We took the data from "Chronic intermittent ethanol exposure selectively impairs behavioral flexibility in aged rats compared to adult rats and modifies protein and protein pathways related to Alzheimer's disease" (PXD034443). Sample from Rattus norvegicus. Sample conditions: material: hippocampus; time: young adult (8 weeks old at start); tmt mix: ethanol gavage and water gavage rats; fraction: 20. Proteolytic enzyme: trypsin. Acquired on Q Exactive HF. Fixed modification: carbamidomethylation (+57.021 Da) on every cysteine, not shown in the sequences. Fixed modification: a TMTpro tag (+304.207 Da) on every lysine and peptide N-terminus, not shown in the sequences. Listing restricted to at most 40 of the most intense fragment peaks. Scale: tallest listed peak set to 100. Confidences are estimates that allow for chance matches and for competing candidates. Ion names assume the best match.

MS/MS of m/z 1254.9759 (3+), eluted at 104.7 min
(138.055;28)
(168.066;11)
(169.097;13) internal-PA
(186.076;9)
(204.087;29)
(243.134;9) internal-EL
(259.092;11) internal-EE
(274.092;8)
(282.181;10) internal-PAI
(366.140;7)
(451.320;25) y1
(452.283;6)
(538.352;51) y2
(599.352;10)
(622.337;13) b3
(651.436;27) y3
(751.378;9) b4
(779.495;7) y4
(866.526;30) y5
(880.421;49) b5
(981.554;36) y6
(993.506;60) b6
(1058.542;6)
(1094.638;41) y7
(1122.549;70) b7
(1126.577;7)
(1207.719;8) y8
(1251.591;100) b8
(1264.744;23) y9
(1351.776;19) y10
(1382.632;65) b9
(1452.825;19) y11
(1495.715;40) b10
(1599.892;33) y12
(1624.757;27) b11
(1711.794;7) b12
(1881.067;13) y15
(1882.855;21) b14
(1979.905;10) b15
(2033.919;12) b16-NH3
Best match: TTDEELEEMLESGNPAIFTSGIIDSQISK [confident, 99%]
Mods: only the fixed ones
Molecular formula: C150[13C]14H266N34[15N]4O59S
Monoisotopic mass: 3761.9054 Da
Mass error: +0.1 ppm
Explained intensity: 88%
Neutral mass: 3761.906 Da